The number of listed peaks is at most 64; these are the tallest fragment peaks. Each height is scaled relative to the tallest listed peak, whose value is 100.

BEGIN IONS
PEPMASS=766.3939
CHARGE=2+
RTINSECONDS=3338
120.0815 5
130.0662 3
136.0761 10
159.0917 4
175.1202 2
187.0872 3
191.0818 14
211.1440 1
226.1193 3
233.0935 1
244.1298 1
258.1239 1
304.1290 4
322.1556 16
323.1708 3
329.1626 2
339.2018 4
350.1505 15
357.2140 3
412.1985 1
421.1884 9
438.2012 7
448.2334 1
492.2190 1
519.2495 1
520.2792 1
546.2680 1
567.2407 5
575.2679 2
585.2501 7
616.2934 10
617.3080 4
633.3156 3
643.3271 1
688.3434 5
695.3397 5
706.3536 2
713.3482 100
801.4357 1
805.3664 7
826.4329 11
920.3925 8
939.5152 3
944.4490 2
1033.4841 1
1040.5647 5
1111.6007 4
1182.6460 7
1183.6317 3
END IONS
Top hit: YWAATLIPPQDEK, confident
Chemical formula: C72H106N16O21; Precursor error: +0.9 ppm; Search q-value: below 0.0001; From protein: Membrane protein insertase YidC (yidC, Q576U0); Position in protein: 286-298; Precursor neutral mass: 1530.773 Da
Fragment ions:
| m/z | ion |
|---|---|
| 136.0761 | imm Y |
| 159.0917 | imm W |
| 211.1440 | internal-IP |
| 226.1193 | internal-PQ |
| 244.1298 | internal-AAT |
| 258.1239 | internal-WA |
| 322.1556 | a2+ |
| 323.1708 | internal-PPQ |
| 329.1626 | internal-WAA |
| 350.1505 | b2+ |
| 357.2140 | internal-AATL |
| 421.1884 | b3+ |
| 438.2012 | internal-PPQD |
| 567.2407 | internal-PPQDE |
| 575.2679 | b5-H2O+ |
| 616.2934 | y5+ |
| 688.3434 | b6-H2O+ |
| 695.3397 | y6-H2O+ |
| 706.3536 | b6+ |
| 713.3482 | y6+ |
| 801.4357 | b7-H2O+ |
| 826.4329 | y7+ |
| 939.5152 | y8+ |
| 1040.5647 | y9+ |
| 1111.6007 | y10+ |
| 1182.6460 | y11+ |

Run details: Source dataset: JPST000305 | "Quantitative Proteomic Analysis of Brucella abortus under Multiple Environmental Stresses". Species sampled: Brucella abortus. Experimental condition: strain: 104-M; material: cells. The digestion used trypsin. Spectra were acquired on Q Exactive.